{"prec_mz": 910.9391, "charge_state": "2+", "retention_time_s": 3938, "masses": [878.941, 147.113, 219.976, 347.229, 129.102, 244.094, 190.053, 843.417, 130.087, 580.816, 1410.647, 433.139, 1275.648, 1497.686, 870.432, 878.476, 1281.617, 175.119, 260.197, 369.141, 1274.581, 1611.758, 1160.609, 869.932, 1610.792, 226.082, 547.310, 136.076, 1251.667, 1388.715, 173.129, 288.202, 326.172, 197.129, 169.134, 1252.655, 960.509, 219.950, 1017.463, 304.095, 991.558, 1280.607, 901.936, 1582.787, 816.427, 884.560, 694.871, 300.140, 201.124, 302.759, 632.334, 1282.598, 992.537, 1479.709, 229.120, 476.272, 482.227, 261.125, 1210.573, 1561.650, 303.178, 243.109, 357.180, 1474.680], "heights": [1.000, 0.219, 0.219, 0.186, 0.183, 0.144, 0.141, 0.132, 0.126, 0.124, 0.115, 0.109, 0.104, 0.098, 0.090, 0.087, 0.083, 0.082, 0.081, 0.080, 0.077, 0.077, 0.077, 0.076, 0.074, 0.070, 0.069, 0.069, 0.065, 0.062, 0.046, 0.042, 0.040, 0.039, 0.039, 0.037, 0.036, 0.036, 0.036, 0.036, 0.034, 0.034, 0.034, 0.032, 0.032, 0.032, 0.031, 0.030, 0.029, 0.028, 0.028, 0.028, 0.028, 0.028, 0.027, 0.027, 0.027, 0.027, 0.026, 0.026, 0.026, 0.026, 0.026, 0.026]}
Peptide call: (ac)-M(ox)NELDSLRQEAESLK, probability 0.99
Molecular formula: C74H125N21O30S; Precursor mass error: +0.8 ppm; Intensity explained: 58%; Backbone bonds with an ion: 12 of 14; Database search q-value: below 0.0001; Taxon: Drosophila melanogaster
Assigned peaks: 129.102 is y1-H2O, 130.087 is y1-NH3, 147.113 is y1, 190.053 is b1, 260.197 is y2, 304.095 is b2, 347.229 is y3, 357.180 is int(NEL), 369.141 is b3-CH4SO, 433.139 is b3, 476.272 is y4, 482.227 is b4-CH4SO, 547.310 is y5, 580.816 is y10(2+), 694.871 is y12(2+), 816.427 is y14(2+), 878.941 is prec-CH4SO(2+), 901.936 is prec-H2O(2+), 960.509 is y8, 1017.463 is b8, 1210.573 is b10-CH4SO, 1274.581 is b10, 1275.648 is y11, 1410.647 is b12-CH4SO, 1497.686 is b13-CH4SO

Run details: The sample was taken from Drosophila melanogaster. The sample: material: flight muscle. The digestion used trypsin. Spectra from Q Exactive HF, fragmentation method HCD.